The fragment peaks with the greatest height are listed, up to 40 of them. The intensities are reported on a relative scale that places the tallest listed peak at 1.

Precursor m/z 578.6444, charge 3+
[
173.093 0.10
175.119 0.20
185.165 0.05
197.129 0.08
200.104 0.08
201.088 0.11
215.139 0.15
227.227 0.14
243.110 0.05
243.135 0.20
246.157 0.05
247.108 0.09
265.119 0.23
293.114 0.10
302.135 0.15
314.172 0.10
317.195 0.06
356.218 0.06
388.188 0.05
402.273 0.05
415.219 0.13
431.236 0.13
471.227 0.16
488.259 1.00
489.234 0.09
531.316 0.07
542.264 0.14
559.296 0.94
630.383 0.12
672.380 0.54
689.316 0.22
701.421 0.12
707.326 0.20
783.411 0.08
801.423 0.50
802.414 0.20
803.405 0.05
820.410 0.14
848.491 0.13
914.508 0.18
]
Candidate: EYLTAEILELAGNAAR [firm]
Monoisotopic mass: 1732.8996 Da | Mass error: +6.8 ppm | Share of listed intensity explained: 83% | Backbone bonds with an ion: 11 of 15 | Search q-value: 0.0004 | Residues the ladder does not order: E1-Y2, L3-E6
Ions assigned: 173.093 = internal-TA, 175.119 = y1, 197.129 = internal-LT-18, 201.088 = internal-AE, 215.139 = internal-LT, 243.110 = internal-AGN, 243.135 = internal-EI, 246.157 = y2, 265.119 = a2, 293.114 = b2, 302.135 = internal-TAE, 314.172 = internal-AEI, 317.195 = y3, 356.218 = internal-EIL, 388.188 = b3-18, 415.219 = internal-LTAE, 431.236 = y4, 488.259 = y5, 489.234 = b4-18, 542.264 = y6-17, 559.296 = y6, 672.380 = y7, 689.316 = b6-18, 707.326 = b6, 783.411 = y8-18, 801.423 = y8, 820.410 = b7, 914.508 = y9

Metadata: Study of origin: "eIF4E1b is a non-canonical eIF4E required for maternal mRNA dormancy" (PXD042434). organism=Danio rerio. Enzyme: trypsin. Fragmentation type: HCD.